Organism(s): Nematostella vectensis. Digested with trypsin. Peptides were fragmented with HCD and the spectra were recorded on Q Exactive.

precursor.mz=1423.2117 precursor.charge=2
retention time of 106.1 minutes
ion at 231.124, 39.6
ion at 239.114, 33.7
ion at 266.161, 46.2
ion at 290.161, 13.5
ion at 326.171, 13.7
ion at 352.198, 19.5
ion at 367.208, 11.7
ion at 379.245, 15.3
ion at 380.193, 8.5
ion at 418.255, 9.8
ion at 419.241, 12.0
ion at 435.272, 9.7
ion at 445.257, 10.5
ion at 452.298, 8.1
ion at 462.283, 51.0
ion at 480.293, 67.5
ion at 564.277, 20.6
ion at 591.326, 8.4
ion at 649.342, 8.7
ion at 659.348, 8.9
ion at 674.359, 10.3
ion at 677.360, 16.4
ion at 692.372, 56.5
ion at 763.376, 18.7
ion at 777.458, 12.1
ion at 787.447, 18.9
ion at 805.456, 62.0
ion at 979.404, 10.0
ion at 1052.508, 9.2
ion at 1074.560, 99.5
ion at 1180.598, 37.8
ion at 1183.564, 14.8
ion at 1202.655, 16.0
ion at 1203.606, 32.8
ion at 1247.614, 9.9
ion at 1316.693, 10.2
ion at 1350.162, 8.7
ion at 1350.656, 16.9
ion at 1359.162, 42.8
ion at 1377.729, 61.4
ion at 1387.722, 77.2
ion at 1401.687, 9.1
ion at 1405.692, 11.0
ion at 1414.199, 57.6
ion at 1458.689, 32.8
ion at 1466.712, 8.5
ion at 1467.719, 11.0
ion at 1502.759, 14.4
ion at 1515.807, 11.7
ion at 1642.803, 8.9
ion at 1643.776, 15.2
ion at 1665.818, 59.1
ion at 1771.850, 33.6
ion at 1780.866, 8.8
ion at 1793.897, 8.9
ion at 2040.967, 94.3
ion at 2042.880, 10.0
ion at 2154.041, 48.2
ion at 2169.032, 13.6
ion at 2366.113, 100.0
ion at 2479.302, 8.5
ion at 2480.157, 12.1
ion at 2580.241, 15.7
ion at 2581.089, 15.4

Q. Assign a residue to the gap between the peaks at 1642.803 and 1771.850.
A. The distance between the peaks is 129.047, which fits the residue mass of glutamate (E), 129.043.

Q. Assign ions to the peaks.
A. y3 = 419.241, y6 = 763.376, y9 = 1074.560, y10 = 1203.606, y11 = 1316.693, y12 = 1387.722, y13 = 1502.759, y14 = 1665.818, y17 = 2040.967, y18 = 2154.041, y20 = 2366.113, y20^2 = 1183.564, y22 = 2580.241, y23^2 = 1359.162, b2 = 266.161, b3 = 367.208, b4 = 480.293, b6 = 692.372, b7 = 805.456, b10 = 1180.598, b12 = 1458.689, b14 = 1642.803, b15 = 1771.850, y23-H2O^2 = 1350.162, y23-NH3^2 = 1350.656, b4-H2O = 462.283, b6-H2O = 674.359, b7-H2O = 787.447, a4 = 452.298, a7 = 777.458, p-H2O^2 = 1414.199, HT internal = 239.114, LPD internal = 326.171, HTL internal = 352.198

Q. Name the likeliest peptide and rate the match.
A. KHTLPDLPYDYDALEPTINTEIMR - confident, 99%